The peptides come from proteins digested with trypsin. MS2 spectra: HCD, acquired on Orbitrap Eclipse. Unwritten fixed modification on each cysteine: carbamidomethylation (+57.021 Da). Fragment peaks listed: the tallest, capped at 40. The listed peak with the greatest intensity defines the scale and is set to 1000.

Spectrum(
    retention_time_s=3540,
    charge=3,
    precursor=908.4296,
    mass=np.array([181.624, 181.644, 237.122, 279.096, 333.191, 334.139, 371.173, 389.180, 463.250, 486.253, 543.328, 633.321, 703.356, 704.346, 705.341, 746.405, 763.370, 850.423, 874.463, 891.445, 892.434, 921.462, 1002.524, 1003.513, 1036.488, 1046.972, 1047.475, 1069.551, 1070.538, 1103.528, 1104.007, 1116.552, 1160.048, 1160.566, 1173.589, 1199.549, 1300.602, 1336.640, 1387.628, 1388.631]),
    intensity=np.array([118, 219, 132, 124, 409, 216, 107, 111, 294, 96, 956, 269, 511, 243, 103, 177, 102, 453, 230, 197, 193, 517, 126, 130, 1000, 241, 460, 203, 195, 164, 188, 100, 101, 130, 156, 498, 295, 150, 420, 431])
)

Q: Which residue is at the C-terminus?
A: Lysine [K].

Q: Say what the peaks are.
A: 333.191 -> y2, 543.328 -> y4, 703.356 -> y5, 850.423 -> y6, 921.462 -> y7, 1036.488 -> y8, 1199.549 -> y9, 1300.602 -> y10, 1387.628 -> y11, 486.253 -> b4, 633.321 -> b5, 746.405 -> b6, 874.463 -> b7, 1002.524 -> b8, 1173.589 -> b10, 1336.640 -> b11, 279.096 -> internal-YD, 334.139 -> internal-DAF, 371.173 -> internal-CPI, 1388.631 -> y11 isotope

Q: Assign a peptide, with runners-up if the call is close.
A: IKEDFLQQNGYSTYDAFCPIWK
P(correct): 99%

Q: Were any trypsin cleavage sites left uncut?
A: Missed after K2; count 1.